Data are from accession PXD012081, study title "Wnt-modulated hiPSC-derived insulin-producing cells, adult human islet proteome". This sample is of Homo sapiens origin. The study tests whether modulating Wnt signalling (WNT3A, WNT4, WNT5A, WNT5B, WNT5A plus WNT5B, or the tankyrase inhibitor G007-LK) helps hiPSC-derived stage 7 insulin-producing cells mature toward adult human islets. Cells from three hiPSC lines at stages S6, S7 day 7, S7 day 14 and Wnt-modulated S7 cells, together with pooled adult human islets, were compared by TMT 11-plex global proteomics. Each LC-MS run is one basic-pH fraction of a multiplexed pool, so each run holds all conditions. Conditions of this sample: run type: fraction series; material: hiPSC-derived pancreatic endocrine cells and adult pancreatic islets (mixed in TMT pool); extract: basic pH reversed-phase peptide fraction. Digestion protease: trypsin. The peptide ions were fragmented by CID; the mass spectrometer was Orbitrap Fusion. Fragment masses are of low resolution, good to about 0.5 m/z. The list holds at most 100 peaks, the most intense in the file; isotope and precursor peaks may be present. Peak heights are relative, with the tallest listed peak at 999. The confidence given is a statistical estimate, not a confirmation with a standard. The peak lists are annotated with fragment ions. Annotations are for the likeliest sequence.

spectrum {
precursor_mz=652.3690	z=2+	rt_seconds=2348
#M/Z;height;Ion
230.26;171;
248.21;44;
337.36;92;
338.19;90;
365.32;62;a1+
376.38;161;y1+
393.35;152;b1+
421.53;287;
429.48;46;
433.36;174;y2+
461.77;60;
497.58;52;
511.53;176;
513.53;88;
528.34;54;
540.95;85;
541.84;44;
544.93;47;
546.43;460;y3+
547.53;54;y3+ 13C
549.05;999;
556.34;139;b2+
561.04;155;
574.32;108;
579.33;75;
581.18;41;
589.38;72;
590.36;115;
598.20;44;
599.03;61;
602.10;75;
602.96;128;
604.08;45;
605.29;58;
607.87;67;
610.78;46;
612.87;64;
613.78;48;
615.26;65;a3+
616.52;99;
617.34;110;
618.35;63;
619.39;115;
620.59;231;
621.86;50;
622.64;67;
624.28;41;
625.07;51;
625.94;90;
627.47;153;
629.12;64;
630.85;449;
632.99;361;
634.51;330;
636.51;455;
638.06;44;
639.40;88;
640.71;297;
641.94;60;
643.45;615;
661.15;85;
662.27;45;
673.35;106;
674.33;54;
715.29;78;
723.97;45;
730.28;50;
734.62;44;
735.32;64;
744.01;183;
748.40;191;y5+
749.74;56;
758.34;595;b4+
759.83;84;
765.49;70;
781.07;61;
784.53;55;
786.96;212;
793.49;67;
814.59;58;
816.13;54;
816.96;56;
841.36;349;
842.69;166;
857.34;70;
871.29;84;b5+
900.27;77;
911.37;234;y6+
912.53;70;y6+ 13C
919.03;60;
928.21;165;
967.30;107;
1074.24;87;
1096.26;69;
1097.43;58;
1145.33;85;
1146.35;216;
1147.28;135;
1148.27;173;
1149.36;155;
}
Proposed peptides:
- [+229.1629]-YYSDIGK[+229.1629] [99%]
Elemental formula: C55[13C]8H96N10[15N]2O17
Monoisotopic mass: 1302.7225 Da
Share of listed intensity explained: 18%
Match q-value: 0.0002
Protein: Plexin-A4 (PLXNA4, Q9HCM2)
Species: Homo sapiens
Neutral mass: 1302.723 Da
Residues the ladder does not order: S3-D4